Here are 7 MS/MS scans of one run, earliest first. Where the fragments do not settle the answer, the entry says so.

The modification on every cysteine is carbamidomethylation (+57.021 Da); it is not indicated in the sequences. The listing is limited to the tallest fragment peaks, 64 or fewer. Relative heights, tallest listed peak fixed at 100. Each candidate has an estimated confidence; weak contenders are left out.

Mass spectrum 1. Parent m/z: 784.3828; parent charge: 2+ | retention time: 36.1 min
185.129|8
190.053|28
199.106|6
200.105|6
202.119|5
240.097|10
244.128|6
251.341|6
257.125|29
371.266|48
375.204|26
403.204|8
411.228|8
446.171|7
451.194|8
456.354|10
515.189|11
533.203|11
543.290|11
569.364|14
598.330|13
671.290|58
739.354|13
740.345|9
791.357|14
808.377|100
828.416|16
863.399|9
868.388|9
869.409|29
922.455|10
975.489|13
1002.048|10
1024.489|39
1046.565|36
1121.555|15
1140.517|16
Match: ALSRDGVEFVCGTR isolated at M+1 (medium)
Observed mass: 1566.751 Da (M+1 peak)
Annotated peaks:
185.129|8 [b2]
190.053|28 [unknown]
199.106|6 [unknown]
200.105|6 [unknown]
202.119|5 [unknown]
240.097|10 [unknown]
244.128|6 [unknown]
251.341|6 [unknown]
257.125|29 [unknown]
371.266|48 [unknown]
375.204|26 [unknown]
403.204|8 [unknown]
411.228|8 [unknown]
446.171|7 [unknown]
451.194|8 [unknown]
456.354|10 [unknown]
515.189|11 [unknown]
533.203|11 [unknown]
543.290|11 [b5]
569.364|14 [unknown]
598.330|13 [unknown]
671.290|58 [unknown]
739.354|13 [y6]
740.345|9 [unknown]
791.357|14 [unknown]
808.377|100 [unknown]
828.416|16 [b8]
863.399|9 [unknown]
868.388|9 [y7]
869.409|29 [unknown]
922.455|10 [unknown]
975.489|13 [b9]
1002.048|10 [unknown]
1024.489|39 [y9]
1046.565|36 [unknown]
1121.555|15 [unknown]
1140.517|16 [unknown]

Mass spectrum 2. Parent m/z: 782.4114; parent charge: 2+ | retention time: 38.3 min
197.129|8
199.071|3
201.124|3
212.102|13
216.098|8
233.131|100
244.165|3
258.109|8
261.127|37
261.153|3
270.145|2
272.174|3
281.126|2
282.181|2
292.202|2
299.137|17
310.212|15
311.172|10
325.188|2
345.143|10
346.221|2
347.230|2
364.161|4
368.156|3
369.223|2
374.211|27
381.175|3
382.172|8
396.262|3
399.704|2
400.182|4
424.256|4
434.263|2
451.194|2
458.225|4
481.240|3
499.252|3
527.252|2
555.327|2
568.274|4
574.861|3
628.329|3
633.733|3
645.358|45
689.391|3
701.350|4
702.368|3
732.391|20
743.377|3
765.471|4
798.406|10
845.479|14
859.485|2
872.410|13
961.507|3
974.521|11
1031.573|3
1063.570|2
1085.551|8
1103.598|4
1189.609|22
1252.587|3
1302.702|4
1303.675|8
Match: M(+15.99)IISQELSPNSTVK isolated at M+1 (high)
PTMs: oxidation on M1
Formula: C66H115N17O24S
Share of listed intensity explained: 73%
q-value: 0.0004
Species: Leishmania mexicana
Observed mass: 1562.808 Da (M+1 peak)
Annotated peaks:
197.129|8 [b2-CH4SO]
199.071|3 [unknown]
201.124|3 [internal IS]
212.102|13 [internal PN]
216.098|8 [internal SQ]
233.131|100 [a2]
244.165|3 [unknown]
258.109|8 [internal QE]
261.127|37 [b2]
261.153|3 [unknown]
270.145|2 [unknown]
272.174|3 [unknown]
281.126|2 [internal SPN-H2O]
282.181|2 [unknown]
292.202|2 [unknown]
299.137|17 [internal SPN]
310.212|15 [b3-CH4SO]
311.172|10 [unknown]
325.188|2 [unknown]
345.143|10 [internal SQE]
346.221|2 [a3]
347.230|2 [y3]
364.161|4 [unknown]
368.156|3 [unknown]
369.223|2 [unknown]
374.211|27 [b3]
381.175|3 [unknown]
382.172|8 [unknown]
396.262|3 [unknown]
399.704|2 [unknown]
400.182|4 [internal PNST]
424.256|4 [unknown]
434.263|2 [y4]
451.194|2 [unknown]
458.225|4 [internal ISQE]
481.240|3 [unknown]
499.252|3 [internal PNSTV]
527.252|2 [unknown]
555.327|2 [unknown]
568.274|4 [unknown]
574.861|3 [unknown]
628.329|3 [y6-NH3]
633.733|3 [unknown]
645.358|45 [y6]
689.391|3 [unknown]
701.350|4 [unknown]
702.368|3 [unknown]
732.391|20 [y7]
743.377|3 [unknown]
765.471|4 [unknown]
798.406|10 [unknown]
845.479|14 [y8]
859.485|2 [unknown]
872.410|13 [unknown]
961.507|3 [unknown]
974.521|11 [y9]
1031.573|3 [unknown]
1063.570|2 [unknown]
1085.551|8 [y10-NH3]
1103.598|4 [unknown]
1189.609|22 [y11]
1252.587|3 [unknown]
1302.702|4 [y12]
1303.675|8 [unknown]

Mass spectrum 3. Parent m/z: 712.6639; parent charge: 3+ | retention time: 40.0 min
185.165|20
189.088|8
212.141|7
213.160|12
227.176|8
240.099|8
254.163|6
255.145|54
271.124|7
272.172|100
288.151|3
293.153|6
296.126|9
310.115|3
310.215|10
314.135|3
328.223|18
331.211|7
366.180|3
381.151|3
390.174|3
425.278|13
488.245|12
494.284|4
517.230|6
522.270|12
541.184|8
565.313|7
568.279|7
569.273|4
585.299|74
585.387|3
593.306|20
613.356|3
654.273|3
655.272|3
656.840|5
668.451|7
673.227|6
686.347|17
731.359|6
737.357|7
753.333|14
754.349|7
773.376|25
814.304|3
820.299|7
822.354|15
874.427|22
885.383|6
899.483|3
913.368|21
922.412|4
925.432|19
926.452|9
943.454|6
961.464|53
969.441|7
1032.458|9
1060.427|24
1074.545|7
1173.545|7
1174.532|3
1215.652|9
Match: VLDGHACCFISTSTPSEPR isolated at M+2 (high)
PTMs: only the fixed ones
Formula: C89H140N26O31S2
Share of listed intensity explained: 68%
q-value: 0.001
Species: Leishmania mexicana
Observed mass: 2134.970 Da (M+2 peak)
Annotated peaks:
185.165|20 [a2]
189.088|8 [internal ST]
212.141|7 [unknown]
213.160|12 [b2]
227.176|8 [unknown]
240.099|8 [unknown]
254.163|6 [y2-H2O]
255.145|54 [y2-NH3]
271.124|7 [unknown]
272.172|100 [y2]
288.151|3 [b6-H2O 2+]
293.153|6 [y5 2+]
296.126|9 [internal PSE-H2O]
310.115|3 [internal DGH]
310.215|10 [unknown]
314.135|3 [internal PSE]
328.223|18 [unknown]
331.211|7 [unknown]
366.180|3 [unknown]
381.151|3 [internal DGHA]
390.174|3 [unknown]
425.278|13 [unknown]
488.245|12 [y4]
494.284|4 [unknown]
517.230|6 [unknown]
522.270|12 [b5]
541.184|8 [unknown]
565.313|7 [a6]
568.279|7 [y5-NH3]
569.273|4 [unknown]
585.299|74 [y5]
585.387|3 [unknown]
593.306|20 [b6]
613.356|3 [unknown]
654.273|3 [unknown]
655.272|3 [unknown]
656.840|5 [unknown]
668.451|7 [unknown]
673.227|6 [unknown]
686.347|17 [y6]
731.359|6 [unknown]
737.357|7 [unknown]
753.333|14 [b7]
754.349|7 [unknown]
773.376|25 [y7]
814.304|3 [unknown]
820.299|7 [unknown]
822.354|15 [unknown]
874.427|22 [y8]
885.383|6 [unknown]
899.483|3 [unknown]
913.368|21 [b8]
922.412|4 [unknown]
925.432|19 [unknown]
926.452|9 [unknown]
943.454|6 [y9-H2O]
961.464|53 [y9]
969.441|7 [unknown]
1032.458|9 [unknown]
1060.427|24 [b9]
1074.545|7 [y10]
1173.545|7 [unknown]
1174.532|3 [unknown]
1215.652|9 [unknown]

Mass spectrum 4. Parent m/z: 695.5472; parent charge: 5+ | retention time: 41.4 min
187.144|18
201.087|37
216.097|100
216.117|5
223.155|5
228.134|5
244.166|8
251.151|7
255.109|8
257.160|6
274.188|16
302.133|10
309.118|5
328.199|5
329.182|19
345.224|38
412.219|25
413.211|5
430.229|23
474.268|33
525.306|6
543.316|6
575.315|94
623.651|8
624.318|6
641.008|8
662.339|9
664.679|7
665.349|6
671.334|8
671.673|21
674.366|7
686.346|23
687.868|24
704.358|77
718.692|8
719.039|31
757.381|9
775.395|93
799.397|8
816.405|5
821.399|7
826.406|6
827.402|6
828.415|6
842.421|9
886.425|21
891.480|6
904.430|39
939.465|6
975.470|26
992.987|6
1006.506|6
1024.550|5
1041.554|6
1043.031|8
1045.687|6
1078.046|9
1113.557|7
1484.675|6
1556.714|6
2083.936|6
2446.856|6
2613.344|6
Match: TNITIKPLNAEYRHEACAAANGTAEAETEAVR isolated at M+2 (medium) or TNITIKPLNAEYRHEACAAAN(+0.98)GTAEAETEAVR isolated at M+1 (very low) or TNITIKPLN(+0.98)AEYRHEACAAANGTAEAETEAVR isolated at M+1 (very low)
Species: Leishmania mexicana
Observed mass: 3472.700 Da (M+2 peak)
Annotated peaks (first sequence):
187.144|18 [unknown]
201.087|37 [internal AE]
216.097|100 [b2]
216.117|5 [unknown]
223.155|5 [unknown]
228.134|5 [internal NI]
244.166|8 [unknown]
251.151|7 [unknown]
255.109|8 [unknown]
257.160|6 [y2-NH3]
274.188|16 [y2]
302.133|10 [internal TAE]
309.118|5 [unknown]
328.199|5 [y3-NH3]
329.182|19 [b3]
345.224|38 [y3]
412.219|25 [b4-H2O]
413.211|5 [unknown]
430.229|23 [b4]
474.268|33 [y4]
525.306|6 [b5-H2O]
543.316|6 [b5]
575.315|94 [y5]
623.651|8 [unknown]
624.318|6 [unknown]
641.008|8 [unknown]
662.339|9 [unknown]
664.679|7 [unknown]
665.349|6 [unknown]
671.334|8 [b17 3+]
671.673|21 [b17 3+ isotope]
674.366|7 [unknown]
686.346|23 [y6-H2O]
687.868|24 [unknown]
704.358|77 [y6]
718.692|8 [b19 3+]
719.039|31 [unknown]
757.381|9 [y7-H2O]
775.395|93 [y7]
799.397|8 [b22 3+]
816.405|5 [unknown]
821.399|7 [unknown]
826.406|6 [unknown]
827.402|6 [unknown]
828.415|6 [unknown]
842.421|9 [unknown]
886.425|21 [y8-H2O]
891.480|6 [unknown]
904.430|39 [y8]
939.465|6 [unknown]
975.470|26 [y9]
992.987|6 [unknown]
1006.506|6 [b17 2+]
1024.550|5 [unknown]
1041.554|6 [unknown]
1043.031|8 [unknown]
1045.687|6 [unknown]
1078.046|9 [unknown]
1113.557|7 [unknown]
1484.675|6 [unknown]
1556.714|6 [unknown]
2083.936|6 [unknown]
2446.856|6 [unknown]
2613.344|6 [unknown]

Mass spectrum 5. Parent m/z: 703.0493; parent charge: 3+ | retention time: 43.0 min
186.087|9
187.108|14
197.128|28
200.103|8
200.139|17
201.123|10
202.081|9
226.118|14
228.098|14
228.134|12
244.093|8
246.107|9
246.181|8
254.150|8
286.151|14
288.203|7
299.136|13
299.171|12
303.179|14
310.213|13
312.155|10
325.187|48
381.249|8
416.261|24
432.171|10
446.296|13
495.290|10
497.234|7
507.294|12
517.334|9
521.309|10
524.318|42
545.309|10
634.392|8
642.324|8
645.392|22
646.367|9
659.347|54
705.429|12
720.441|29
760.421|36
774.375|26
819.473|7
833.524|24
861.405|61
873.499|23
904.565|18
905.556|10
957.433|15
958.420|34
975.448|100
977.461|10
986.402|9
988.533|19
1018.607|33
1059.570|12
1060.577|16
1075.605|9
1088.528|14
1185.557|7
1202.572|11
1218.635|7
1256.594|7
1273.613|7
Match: KAPVQPVLANINSDNELQR isolated at M+1 (high)
PTMs: none
Formula: C90H152N28O30
Share of listed intensity explained: 70%
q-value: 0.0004
Species: Leishmania mexicana
Observed mass: 2106.126 Da (M+1 peak)
Annotated peaks:
186.087|9 [internal AN]
187.108|14 [unknown]
197.128|28 [internal PV]
200.103|8 [unknown]
200.139|17 [b2]
201.123|10 [unknown]
202.081|9 [internal NS]
226.118|14 [internal QP]
228.098|14 [unknown]
228.134|12 [internal VQ]
244.093|8 [internal NE]
246.107|9 [unknown]
246.181|8 [unknown]
254.150|8 [b5-NH3 2+]
286.151|14 [y2-NH3]
288.203|7 [unknown]
299.136|13 [unknown]
299.171|12 [internal LAN]
303.179|14 [y2]
310.213|13 [internal PVL]
312.155|10 [unknown]
325.187|48 [internal PVQ]
381.249|8 [internal PVLA]
416.261|24 [y3]
432.171|10 [unknown]
446.296|13 [unknown]
495.290|10 [internal PVLAN]
497.234|7 [unknown]
507.294|12 [b5-NH3]
517.334|9 [unknown]
521.309|10 [internal PVQPV]
524.318|42 [b5]
545.309|10 [y4]
634.392|8 [internal PVQPVL]
642.324|8 [y5-NH3]
645.392|22 [unknown]
646.367|9 [unknown]
659.347|54 [y5]
705.429|12 [unknown]
720.441|29 [b7]
760.421|36 [unknown]
774.375|26 [y6]
819.473|7 [unknown]
833.524|24 [b8]
861.405|61 [y7]
873.499|23 [unknown]
904.565|18 [b9]
905.556|10 [unknown]
957.433|15 [y8-H2O]
958.420|34 [y8-NH3]
975.448|100 [y8]
977.461|10 [unknown]
986.402|9 [unknown]
988.533|19 [unknown]
1018.607|33 [b10]
1059.570|12 [unknown]
1060.577|16 [unknown]
1075.605|9 [unknown]
1088.528|14 [y9]
1185.557|7 [y10-NH3]
1202.572|11 [y10]
1218.635|7 [unknown]
1256.594|7 [y11-NH3]
1273.613|7 [y11]

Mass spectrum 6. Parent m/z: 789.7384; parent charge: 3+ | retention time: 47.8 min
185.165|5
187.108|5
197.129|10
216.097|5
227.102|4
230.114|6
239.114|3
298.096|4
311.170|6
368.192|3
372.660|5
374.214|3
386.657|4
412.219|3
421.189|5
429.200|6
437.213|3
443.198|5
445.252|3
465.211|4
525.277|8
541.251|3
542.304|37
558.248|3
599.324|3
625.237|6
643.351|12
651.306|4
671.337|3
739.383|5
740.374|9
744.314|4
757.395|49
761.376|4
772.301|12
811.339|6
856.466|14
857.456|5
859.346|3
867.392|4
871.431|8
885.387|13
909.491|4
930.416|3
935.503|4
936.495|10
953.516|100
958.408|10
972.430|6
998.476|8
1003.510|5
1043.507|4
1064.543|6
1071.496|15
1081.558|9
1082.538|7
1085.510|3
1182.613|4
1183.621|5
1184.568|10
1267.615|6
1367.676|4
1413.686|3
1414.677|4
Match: VSPETHCFLLTQPVNTPAAQR isolated at M+1 (high)
PTMs: only the fixed ones
Formula: C103H164N30O32S
Share of listed intensity explained: 74%
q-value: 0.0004
Species: Leishmania mexicana
Observed mass: 2366.193 Da (M+1 peak)
Annotated peaks:
185.165|5 [unknown]
187.108|5 [b2]
197.129|10 [internal PV]
216.097|5 [internal NT]
227.102|4 [internal PE]
230.114|6 [internal TQ]
239.114|3 [internal TH]
298.096|4 [internal HC]
311.170|6 [internal PVN]
368.192|3 [internal PAAQ]
372.660|5 [unknown]
374.214|3 [y3]
386.657|4 [unknown]
412.219|3 [internal PVNT]
421.189|5 [internal CFL]
429.200|6 [unknown]
437.213|3 [unknown]
443.198|5 [unknown]
445.252|3 [y4]
465.211|4 [internal PETH]
525.277|8 [y5-NH3]
541.251|3 [unknown]
542.304|37 [y5]
558.248|3 [internal HCFL]
599.324|3 [unknown]
625.237|6 [internal PETHC]
643.351|12 [y6]
651.306|4 [b6]
671.337|3 [unknown]
739.383|5 [y7-H2O]
740.374|9 [y7-NH3]
744.314|4 [unknown]
757.395|49 [y7]
761.376|4 [unknown]
772.301|12 [unknown]
811.339|6 [b7]
856.466|14 [y8]
857.456|5 [unknown]
859.346|3 [unknown]
867.392|4 [unknown]
871.431|8 [unknown]
885.387|13 [unknown]
909.491|4 [unknown]
930.416|3 [a8]
935.503|4 [y9-H2O]
936.495|10 [y9-NH3]
953.516|100 [y9]
958.408|10 [b8]
972.430|6 [unknown]
998.476|8 [unknown]
1003.510|5 [unknown]
1043.507|4 [unknown]
1064.543|6 [y10-NH3]
1071.496|15 [b9]
1081.558|9 [unknown]
1082.538|7 [unknown]
1085.510|3 [unknown]
1182.613|4 [y11]
1183.621|5 [y11 isotope]
1184.568|10 [b10]
1267.615|6 [b11-H2O]
1367.676|4 [unknown]
1413.686|3 [b12]
1414.677|4 [b12 isotope]

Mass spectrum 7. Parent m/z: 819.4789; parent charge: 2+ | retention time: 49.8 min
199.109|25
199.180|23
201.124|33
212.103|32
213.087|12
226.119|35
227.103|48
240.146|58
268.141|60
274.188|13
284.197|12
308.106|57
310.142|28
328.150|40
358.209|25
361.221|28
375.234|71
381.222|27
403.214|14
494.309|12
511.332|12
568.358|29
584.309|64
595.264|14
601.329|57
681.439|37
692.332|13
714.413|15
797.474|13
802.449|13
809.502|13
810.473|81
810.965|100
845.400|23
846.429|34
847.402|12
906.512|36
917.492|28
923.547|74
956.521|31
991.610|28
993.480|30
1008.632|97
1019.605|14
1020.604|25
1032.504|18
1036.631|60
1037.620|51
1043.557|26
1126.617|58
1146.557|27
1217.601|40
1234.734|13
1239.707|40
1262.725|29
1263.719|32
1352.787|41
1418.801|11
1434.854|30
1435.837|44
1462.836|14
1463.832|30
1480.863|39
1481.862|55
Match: RQLLGIQNLPETVR isolated at M+1 (high)
PTMs: none
Formula: C71H125N23O21
Share of listed intensity explained: 64%
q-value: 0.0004
Species: Leishmania mexicana
Observed mass: 1636.943 Da (M+1 peak)
Annotated peaks:
199.109|25 [internal PE-CO]
199.180|23 [unknown]
201.124|33 [internal TV]
212.103|32 [unknown]
213.087|12 [unknown]
226.119|35 [unknown]
227.103|48 [internal PE]
240.146|58 [unknown]
268.141|60 [b2-NH3]
274.188|13 [y2]
284.197|12 [internal LLG]
308.106|57 [unknown]
310.142|28 [internal PET-H2O]
328.150|40 [internal PET]
358.209|25 [y3-NH3]
361.221|28 [unknown]
375.234|71 [y3]
381.222|27 [b3-NH3]
403.214|14 [unknown]
494.309|12 [b4-NH3]
511.332|12 [b4]
568.358|29 [b5]
584.309|64 [y5-NH3]
595.264|14 [unknown]
601.329|57 [y5]
681.439|37 [b6]
692.332|13 [unknown]
714.413|15 [y6]
797.474|13 [unknown]
802.449|13 [unknown]
809.502|13 [b7]
810.473|81 [precursor-NH3 2+]
810.965|100 [unknown]
845.400|23 [unknown]
846.429|34 [unknown]
847.402|12 [unknown]
906.512|36 [b8-NH3]
917.492|28 [unknown]
923.547|74 [b8]
956.521|31 [y8]
991.610|28 [unknown]
993.480|30 [unknown]
1008.632|97 [a9]
1019.605|14 [b9-NH3]
1020.604|25 [b9-NH3 isotope]
1032.504|18 [unknown]
1036.631|60 [b9]
1037.620|51 [unknown]
1043.557|26 [unknown]
1126.617|58 [y10]
1146.557|27 [unknown]
1217.601|40 [unknown]
1234.734|13 [a11]
1239.707|40 [y11]
1262.725|29 [b11]
1263.719|32 [b11 isotope]
1352.787|41 [y12]
1418.801|11 [unknown]
1434.854|30 [a13]
1435.837|44 [unknown]
1462.836|14 [b13]
1463.832|30 [y13-NH3]
1480.863|39 [y13]
1481.862|55 [y13 isotope]

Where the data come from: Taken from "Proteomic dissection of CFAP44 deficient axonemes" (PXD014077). The sample is from Leishmania mexicana MHOM/GT/2001/U1103. Sample conditions: strain: MHOM/GT/2001/U1103 Cas9 T7; material: flagellar skeletons (axonemes) of promastigotes; genotype: parental (Cas9 T7); extract: detergent- and salt-insoluble flagellar skeleton fraction. Proteolysis: trypsin. The instrument was Q Exactive, and the fragmentation method was HCD.